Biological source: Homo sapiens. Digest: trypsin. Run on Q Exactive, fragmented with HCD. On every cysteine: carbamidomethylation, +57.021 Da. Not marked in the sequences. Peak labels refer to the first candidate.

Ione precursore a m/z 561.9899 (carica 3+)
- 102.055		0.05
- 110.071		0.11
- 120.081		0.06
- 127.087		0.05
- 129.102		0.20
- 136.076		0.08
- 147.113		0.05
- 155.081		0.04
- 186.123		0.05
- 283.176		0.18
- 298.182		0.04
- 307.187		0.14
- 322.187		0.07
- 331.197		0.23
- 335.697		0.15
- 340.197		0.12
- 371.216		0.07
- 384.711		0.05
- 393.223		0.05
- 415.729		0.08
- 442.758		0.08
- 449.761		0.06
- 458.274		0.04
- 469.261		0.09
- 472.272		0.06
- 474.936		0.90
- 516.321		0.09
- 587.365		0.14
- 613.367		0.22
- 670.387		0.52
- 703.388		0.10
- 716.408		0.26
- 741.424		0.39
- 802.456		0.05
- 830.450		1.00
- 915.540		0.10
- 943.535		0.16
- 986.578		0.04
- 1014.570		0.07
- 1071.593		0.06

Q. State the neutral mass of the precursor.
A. Evaluating 3 × (m/z − 1.00728) gives 1682.948 Da.

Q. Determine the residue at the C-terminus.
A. Lysine (K).

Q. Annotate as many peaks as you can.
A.
imm E: 102.06
imm F: 120.08
internal-GP-CO: 127.09
y1-H2O: 129.10
y1: 147.11
internal-GP: 155.08
internal-GK: 186.12
internal-PGK: 283.18
y6-H2O++: 298.18
y6++: 307.19
y3: 331.20
y7++: 335.70
internal-GPGK: 340.20
y8++: 371.22
b7++: 415.73
b8++: 472.27
b5: 587.37
y6: 613.37
y7: 670.39
b6: 716.41
y8: 741.42
a7: 802.46
b7: 830.45
a8: 915.54
b8: 943.54
a9: 986.58
b9: 1014.57
b10: 1071.59

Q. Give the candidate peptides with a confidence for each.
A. FRVLAENLAGPGKPSK [very strong, 99%]

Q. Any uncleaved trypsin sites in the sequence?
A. 1 in total, after R2.